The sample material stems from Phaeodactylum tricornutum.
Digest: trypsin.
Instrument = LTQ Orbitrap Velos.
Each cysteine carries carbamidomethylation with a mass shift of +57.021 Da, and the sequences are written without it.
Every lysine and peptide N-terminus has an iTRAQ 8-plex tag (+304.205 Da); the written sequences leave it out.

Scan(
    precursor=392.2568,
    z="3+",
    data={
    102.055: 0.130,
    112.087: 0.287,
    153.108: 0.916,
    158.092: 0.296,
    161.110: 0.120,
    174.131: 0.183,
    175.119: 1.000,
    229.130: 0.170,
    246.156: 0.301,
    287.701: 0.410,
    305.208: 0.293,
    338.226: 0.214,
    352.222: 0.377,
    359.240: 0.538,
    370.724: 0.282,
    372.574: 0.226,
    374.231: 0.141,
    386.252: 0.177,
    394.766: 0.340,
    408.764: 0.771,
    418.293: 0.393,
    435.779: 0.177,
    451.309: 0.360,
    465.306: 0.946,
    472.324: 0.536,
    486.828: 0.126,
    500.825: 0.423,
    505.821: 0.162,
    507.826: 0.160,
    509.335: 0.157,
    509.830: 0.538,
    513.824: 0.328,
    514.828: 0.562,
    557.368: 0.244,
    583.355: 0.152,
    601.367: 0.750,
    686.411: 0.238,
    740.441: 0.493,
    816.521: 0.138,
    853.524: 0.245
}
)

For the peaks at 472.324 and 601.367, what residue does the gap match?
The gap comes to 129.043. The residue that fits is glutamate (E), residue mass 129.043.

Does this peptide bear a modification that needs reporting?
None to report.

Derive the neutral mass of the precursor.
1173.749 Da, found by subtracting 1.00728 from the m/z and multiplying the difference by 3.

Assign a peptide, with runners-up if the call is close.
IRELLAR
Certainty: 0.99

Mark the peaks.
175.119 -> y1+ | 246.156 -> y2+ | 359.240 -> y3+ | 472.324 -> y4+ | 601.367 -> y5+ | 418.293 -> b1+ | 287.701 -> b2++ | 352.222 -> b3++ | 816.521 -> b4+ | 408.764 -> b4++ | 465.306 -> b5++ | 500.825 -> b6++ | 158.092 -> y1-NH3+ | 229.130 -> y2-NH3+ | 583.355 -> y5-H2O+ | 740.441 -> y6-NH3+ | 370.724 -> y6-NH3++ | 557.368 -> b2-NH3+ | 686.411 -> b3-NH3+ | 386.252 -> precursor-H2O+++ | 102.055 -> imm E | 112.087 -> imm R-NH3

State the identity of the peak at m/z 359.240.
m/z: 359.240 | Ion: y3+ | Description: the last 3 residues (LAR), charge 1+

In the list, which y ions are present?
y1, y2, y3, y4 and y5.

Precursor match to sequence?
Calculated m/z: 392.2573; error: -1.3 ppm.

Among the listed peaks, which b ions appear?
b1, b2, b3, b4, b5 and b6.